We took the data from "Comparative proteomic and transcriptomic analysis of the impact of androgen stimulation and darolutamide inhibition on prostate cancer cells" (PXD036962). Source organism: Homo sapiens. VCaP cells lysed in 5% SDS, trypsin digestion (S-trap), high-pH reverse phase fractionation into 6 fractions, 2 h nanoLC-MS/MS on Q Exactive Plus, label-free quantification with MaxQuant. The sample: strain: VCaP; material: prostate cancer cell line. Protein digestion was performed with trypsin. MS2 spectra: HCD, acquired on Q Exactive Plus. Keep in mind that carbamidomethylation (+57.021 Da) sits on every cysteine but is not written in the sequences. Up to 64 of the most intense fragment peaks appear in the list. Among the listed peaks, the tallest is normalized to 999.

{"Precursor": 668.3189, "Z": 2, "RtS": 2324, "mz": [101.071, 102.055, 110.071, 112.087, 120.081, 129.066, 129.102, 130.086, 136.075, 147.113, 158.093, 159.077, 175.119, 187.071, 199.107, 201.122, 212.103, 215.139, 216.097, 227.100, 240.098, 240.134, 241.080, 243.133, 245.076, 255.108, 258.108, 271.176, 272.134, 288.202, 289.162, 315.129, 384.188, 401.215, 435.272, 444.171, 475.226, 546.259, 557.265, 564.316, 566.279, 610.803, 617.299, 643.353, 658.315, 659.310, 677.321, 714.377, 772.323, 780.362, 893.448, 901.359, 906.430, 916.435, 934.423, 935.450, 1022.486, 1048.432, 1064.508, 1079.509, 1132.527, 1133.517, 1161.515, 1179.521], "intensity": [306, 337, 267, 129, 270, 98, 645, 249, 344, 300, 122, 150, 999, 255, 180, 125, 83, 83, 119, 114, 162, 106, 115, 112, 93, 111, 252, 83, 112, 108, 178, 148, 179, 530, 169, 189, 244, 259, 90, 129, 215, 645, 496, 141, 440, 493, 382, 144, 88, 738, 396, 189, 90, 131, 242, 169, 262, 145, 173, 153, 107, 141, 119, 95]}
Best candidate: DRENQEEFLR
Confidence: high, 99%
Elemental formula: C55H86N18O21 | Monoisotopic mass: 1334.6215 Da | Error: +1.3 ppm | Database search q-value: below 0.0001 | Protein: Exophilin-5 (EXPH5, Q8NEV8) | Protein's organism: Homo sapiens | Observed mass: 1334.623 Da | Order taken from the database: N4-E6
Annotated peaks:
175.119,y1
610.803,y9(2+)
659.310,precursor-18(2+)
102.055,E immonium
101.071,Q immonium
120.081,F immonium
901.359,b7
1064.508,y8
435.272,y3
935.450,y7
1048.432,b8
1133.517,a9
112.087,R-17 immonium
564.316,y4
158.093,y1-17
1161.515,b9
272.134,b2
255.108,b2-17
288.202,y2
772.323,b6
271.176,y2-17
Probably co-isolated: DAQELYAAGENR, 2+, precursor 668.81. Ions: b2 187.071, y2 289.162, b3 315.129, b4 444.171, y4 475.226, y5 546.259, y6 617.299, y7 780.362, y8 893.448, y9 1022.486